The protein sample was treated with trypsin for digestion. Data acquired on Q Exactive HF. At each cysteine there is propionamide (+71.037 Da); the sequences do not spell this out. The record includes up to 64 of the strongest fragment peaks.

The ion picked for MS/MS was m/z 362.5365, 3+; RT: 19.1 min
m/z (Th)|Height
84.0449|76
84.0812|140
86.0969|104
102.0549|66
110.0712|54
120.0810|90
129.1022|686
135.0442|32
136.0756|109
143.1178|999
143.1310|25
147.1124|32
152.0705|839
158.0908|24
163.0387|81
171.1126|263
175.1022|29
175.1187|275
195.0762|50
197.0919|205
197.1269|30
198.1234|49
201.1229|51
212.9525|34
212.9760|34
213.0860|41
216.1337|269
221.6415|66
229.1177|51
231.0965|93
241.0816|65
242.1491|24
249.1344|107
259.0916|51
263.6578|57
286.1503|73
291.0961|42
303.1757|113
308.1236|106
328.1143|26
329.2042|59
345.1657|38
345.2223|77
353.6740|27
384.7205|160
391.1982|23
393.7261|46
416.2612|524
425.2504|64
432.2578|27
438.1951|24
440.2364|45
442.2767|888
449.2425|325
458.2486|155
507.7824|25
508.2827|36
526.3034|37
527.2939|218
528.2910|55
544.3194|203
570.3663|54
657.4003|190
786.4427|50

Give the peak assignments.
mz,ion
175.12,y1
345.22,y3
442.28,y4
221.64,y4 2+
570.37,y5
657.40,y6
329.20,y6 2+
786.44,y7
393.73,y7 2+
458.25,y8 2+
507.78,y9 2+
171.11,b2
158.09,y1-NH3
425.25,y4-NH3
384.72,y7-H2O 2+
449.24,y8-H2O 2+
143.12,a2
198.12,SK-H2O internal
201.12,VE-CO internal
216.13,SK internal
229.12,VE internal
231.10,EE-CO internal
241.08,EE-H2O internal
259.09,EE internal
84.04,E-H2O immonium
84.08,K-NH3 immonium
86.10,L/I immonium
102.05,E immonium

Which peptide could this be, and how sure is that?
- AVEESKPGLR (confidence 99%)